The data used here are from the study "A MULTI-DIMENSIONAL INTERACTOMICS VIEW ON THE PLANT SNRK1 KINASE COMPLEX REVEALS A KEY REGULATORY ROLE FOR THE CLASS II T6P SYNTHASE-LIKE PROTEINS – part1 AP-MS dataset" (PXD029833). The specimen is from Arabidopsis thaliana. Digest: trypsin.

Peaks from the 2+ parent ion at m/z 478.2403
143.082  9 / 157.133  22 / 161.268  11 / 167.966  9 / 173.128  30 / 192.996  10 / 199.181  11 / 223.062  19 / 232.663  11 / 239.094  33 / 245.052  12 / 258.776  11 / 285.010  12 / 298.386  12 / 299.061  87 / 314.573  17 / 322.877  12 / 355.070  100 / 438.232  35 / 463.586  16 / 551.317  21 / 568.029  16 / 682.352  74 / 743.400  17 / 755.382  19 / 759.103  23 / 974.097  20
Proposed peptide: AAMMLYQK (secure)
PTMs: none; Monoisotopic mass: 954.4667 Da; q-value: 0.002; Residues whose order the peaks leave open: Y6-K8
Peak assignments: {"y5+": 682.352, "y3+": 438.232, "y4+": 551.317, "b2+": 143.082}